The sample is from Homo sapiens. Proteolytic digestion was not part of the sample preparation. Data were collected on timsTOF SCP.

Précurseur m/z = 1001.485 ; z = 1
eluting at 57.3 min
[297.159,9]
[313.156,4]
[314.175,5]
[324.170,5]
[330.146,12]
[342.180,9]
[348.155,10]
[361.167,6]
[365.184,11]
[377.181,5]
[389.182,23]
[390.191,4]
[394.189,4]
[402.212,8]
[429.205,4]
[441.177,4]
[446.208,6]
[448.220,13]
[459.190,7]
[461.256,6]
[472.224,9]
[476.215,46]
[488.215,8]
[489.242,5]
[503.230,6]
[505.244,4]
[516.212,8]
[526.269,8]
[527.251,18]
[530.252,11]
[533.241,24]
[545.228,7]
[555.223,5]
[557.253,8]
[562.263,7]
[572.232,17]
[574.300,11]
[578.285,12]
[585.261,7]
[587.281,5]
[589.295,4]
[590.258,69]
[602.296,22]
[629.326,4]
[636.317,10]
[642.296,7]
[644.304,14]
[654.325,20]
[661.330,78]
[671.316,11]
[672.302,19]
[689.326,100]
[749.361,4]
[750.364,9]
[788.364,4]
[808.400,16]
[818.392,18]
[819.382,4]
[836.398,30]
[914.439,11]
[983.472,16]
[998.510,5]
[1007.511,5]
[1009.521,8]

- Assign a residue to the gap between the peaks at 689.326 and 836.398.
  It works out to 147.072, which fits phenylalanine (F) (residue mass 147.068).

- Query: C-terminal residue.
  F = phenylalanine.

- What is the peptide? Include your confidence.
  SPYQGGVFF
Assignment confidence: 0.99

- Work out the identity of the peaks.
  313.156  y2
526.269  y5
654.325  y6
914.439  y8
348.155  b3
476.215  b4
533.241  b5
590.258  b6
689.326  b7
836.398  b8
459.190  b4-NH3
516.212  b5-NH3
671.316  b7-H2O
672.302  b7-NH3
818.392  b8-H2O
819.382  b8-NH3
448.220  a4
505.244  a5
562.263  a6
661.330  a7
808.400  a8
983.472  parent-H2O
342.180  internal QGGV
389.182  internal PYQ
446.208  internal PYQG
503.230  internal PYQGG
602.296  internal PYQGGV
390.191  internal PYQ iso1

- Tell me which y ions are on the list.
  y2, y5, y6 and y8.

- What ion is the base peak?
  Ion b7 is the peak at m/z 689.326: the first 7 residues (SPYQGGV), charge 1+.